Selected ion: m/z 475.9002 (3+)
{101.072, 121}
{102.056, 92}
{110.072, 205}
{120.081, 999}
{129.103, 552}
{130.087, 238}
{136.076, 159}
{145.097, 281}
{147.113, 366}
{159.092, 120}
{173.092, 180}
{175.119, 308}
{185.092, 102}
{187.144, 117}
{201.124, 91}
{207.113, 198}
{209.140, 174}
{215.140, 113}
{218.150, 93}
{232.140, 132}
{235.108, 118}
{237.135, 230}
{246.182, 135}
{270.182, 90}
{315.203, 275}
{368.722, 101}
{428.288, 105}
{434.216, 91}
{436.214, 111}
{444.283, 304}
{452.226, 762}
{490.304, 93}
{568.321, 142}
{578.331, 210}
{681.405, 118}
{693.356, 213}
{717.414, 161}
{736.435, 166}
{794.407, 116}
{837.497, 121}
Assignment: TATTQETDGFQVK
Estimated confidence: 0.99
Also possible: none
Molecular formula: C60H96N16O24; Precursor error: +0.3 ppm; Share of listed intensity explained: 42%; Backbone bonds with an ion: 6 of 12; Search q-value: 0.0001; Precursor neutral mass: 1424.679 Da; Stretches of unproven order: T1-A2, T3-E6, G9-Q11
Fragment matches: imm F = 120.081; y1-H2O+ = 129.103; y1+ = 147.113; a2+ = 145.097; y1-NH3+ = 130.087; y6+ = 693.356; y5+ = 578.331; b2+ = 173.092; y2+ = 246.182; imm Q = 101.072; y7+ = 794.407; imm E = 102.056

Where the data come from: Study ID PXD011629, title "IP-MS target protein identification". Conditions of this sample: material: SDS-PAGE gel band of immunoprecipitate; treatment: immunoprecipitation with monoclonal antibody; extract: antibody pull-down, in-gel digest. Digestion enzyme: trypsin. Fragmentation was carried out by HCD.